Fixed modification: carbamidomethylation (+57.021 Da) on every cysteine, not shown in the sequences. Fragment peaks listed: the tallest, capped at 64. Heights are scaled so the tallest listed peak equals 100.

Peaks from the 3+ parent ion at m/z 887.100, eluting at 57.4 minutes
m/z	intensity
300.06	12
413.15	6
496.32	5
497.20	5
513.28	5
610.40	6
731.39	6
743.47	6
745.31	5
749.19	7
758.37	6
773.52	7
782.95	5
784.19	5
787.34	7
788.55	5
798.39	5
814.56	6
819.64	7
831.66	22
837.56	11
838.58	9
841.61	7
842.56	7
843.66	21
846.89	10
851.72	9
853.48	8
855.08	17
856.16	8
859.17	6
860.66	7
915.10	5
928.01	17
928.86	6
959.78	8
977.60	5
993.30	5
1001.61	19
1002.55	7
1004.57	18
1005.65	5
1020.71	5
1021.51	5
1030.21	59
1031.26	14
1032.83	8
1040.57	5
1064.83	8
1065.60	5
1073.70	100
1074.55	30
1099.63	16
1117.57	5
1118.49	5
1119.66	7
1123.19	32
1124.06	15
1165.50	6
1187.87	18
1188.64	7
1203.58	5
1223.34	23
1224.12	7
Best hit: TLAEVSGFNGTDVVTQLEVDHNADK
Posterior probability: 90%
Could also be: none
Modifications: none
Theoretical neutral mass: 2658.2773 Da
Bonds covered: 9 of 24
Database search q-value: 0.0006
Source protein: CCT-theta (TCDM_05987, V5BD32)
What each peak is: 798.39 y7; 1040.57 y9; 928.01 y17(2+); 1001.61 y18(2+); 1030.21 y19(2+); 1073.70 y20(2+); 1123.19 y21(2+); 1187.87 y22(2+); 1223.34 y23(2+); 496.32 b5-H2O; 787.34 b8-H2O

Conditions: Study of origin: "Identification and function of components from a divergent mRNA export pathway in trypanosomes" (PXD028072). Sample organism: Trypanosoma cruzi Dm28c. Sample details: strain: Dm28c; genotype: wild type. Enzyme: trypsin. MS instrument: LTQ Orbitrap XL ETD. Fragment tolerance: 0.5 m/z.